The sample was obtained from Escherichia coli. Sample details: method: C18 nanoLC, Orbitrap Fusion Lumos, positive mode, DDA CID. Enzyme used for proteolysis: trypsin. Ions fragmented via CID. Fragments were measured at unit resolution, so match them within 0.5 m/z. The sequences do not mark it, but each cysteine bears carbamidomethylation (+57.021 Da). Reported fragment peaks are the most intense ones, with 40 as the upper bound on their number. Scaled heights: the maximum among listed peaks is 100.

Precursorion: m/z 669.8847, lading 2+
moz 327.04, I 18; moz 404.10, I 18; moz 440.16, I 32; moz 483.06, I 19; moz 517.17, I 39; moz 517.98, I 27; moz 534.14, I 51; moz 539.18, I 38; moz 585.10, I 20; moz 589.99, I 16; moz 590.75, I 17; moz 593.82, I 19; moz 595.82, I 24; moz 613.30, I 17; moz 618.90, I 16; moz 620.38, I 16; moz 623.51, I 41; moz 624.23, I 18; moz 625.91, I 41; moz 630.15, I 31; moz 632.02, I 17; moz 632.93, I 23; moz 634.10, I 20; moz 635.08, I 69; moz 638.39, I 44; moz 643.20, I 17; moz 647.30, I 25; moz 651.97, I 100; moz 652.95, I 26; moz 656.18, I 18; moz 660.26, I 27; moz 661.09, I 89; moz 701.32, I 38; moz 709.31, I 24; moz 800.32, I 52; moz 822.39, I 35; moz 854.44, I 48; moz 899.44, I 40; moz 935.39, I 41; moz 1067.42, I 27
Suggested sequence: [+26.0157]-ANDIVVALLQEK
ID confidence: moderate
Precursor neutral mass: 1337.755 Da
Peaks accounted for:
moz 327.04, I 18, id b3; moz 404.10, I 18, id y3; moz 440.16, I 32, id b4; moz 483.06, I 19, id ?; moz 517.17, I 39, id y4; moz 517.98, I 27, id ?; moz 534.14, I 51, id ?; moz 539.18, I 38, id b5; moz 585.10, I 20, id ?; moz 589.99, I 16, id ?; moz 590.75, I 17, id ?; moz 593.82, I 19, id ?; moz 595.82, I 24, id ?; moz 613.30, I 17, id y5-NH3; moz 618.90, I 16, id ?; moz 620.38, I 16, id ?; moz 623.51, I 41, id ?; moz 624.23, I 18, id ?; moz 625.91, I 41, id ?; moz 630.15, I 31, id y5; moz 632.02, I 17, id ?; moz 632.93, I 23, id ?; moz 634.10, I 20, id ?; moz 635.08, I 69, id ?; moz 638.39, I 44, id b6; moz 643.20, I 17, id ?; moz 647.30, I 25, id ?; moz 651.97, I 100, id ?; moz 652.95, I 26, id ?; moz 656.18, I 18, id ?; moz 660.26, I 27, id ?; moz 661.09, I 89, id parent-H2O^2; moz 701.32, I 38, id y6; moz 709.31, I 24, id b7; moz 800.32, I 52, id y7; moz 822.39, I 35, id b8; moz 854.44, I 48, id ?; moz 899.44, I 40, id y8; moz 935.39, I 41, id b9; moz 1067.42, I 27, id ?